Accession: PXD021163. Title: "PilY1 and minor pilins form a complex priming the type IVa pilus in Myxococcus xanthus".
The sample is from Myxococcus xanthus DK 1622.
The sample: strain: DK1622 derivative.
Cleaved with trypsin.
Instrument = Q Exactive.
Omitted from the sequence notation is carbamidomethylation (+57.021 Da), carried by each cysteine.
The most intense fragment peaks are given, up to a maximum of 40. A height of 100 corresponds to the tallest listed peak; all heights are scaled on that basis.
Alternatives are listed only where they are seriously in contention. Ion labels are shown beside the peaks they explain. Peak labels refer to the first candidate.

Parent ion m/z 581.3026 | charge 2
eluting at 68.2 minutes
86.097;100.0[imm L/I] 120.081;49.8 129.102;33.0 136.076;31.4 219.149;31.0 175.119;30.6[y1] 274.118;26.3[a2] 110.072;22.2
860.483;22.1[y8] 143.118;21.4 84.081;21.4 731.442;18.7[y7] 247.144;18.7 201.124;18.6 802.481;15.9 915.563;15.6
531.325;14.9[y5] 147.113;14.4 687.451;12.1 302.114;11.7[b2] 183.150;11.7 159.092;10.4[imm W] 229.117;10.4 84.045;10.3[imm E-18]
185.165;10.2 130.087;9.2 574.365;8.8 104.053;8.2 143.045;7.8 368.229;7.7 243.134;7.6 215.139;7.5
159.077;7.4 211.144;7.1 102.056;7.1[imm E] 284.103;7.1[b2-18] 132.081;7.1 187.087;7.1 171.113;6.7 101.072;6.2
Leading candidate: DWESLALTAR (prob. 0.90)
Modified residues: none; Chemical formula: C51H80N14O17; Mass error: +6.9 ppm; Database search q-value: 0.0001; Protein: Adventurous gliding motility protein (MXAN_2915, Q1D897); Residues: 555-564; Protein's organism: Myxococcus xanthus; Observed mass: 1160.591 Da
Probable co-eluting peptide: FVIDLASLRK [z=2] - y1 147.113, b2 247.144, y5 574.365, y6 687.451, y7 802.481, y8 915.563